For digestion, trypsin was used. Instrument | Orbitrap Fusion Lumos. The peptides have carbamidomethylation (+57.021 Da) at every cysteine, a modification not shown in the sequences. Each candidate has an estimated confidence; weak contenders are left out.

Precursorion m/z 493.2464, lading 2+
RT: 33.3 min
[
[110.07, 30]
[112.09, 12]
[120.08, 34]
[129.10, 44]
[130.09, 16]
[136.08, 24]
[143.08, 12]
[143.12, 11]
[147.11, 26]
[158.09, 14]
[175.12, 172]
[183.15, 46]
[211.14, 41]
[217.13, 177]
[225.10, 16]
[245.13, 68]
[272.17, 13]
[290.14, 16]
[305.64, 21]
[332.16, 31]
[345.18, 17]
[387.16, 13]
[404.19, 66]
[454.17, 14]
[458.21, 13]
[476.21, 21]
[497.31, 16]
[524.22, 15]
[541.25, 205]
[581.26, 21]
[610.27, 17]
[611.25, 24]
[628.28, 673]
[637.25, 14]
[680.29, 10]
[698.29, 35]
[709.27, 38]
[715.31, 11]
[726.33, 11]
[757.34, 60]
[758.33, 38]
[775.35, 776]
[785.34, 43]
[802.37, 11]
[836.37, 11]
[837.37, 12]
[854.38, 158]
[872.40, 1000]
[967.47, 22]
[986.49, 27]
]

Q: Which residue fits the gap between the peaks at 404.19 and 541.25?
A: The interval measures 137.06 and matches histidine (H), residue mass 137.06.

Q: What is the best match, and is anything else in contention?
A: IPFSHNDR, 99%

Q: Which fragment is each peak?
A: {"175.12": "y1", "404.19": "y3", "541.25": "y4", "628.28": "y5", "775.35": "y6", "872.40": "y7", "211.14": "b2", "158.09": "y1-NH3", "387.16": "y3-NH3", "524.22": "y4-NH3", "610.27": "y5-H2O", "611.25": "y5-NH3", "305.64": "y5-H2O++", "757.34": "y6-H2O", "854.38": "y7-H2O", "183.15": "a2", "217.13": "internal-PF-CO", "225.10": "internal-SH", "245.13": "internal-PF", "332.16": "internal-PFS", "454.17": "internal-SHND", "698.29": "internal-PFSHND", "110.07": "imm(H)", "112.09": "imm(R-NH3)", "120.08": "imm(F)"}

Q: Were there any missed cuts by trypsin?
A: Zero.

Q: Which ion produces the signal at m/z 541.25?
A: m/z 541.25 corresponds to y4, i.e. the last 4 residues (HNDR), charge 1+.

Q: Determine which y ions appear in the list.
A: y1, y3, y4, y5, y6 and y7.

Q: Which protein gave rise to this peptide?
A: arginine kinase (g.35283, A0A1B6EIN3, Cuerna arida), residues 323 to 330.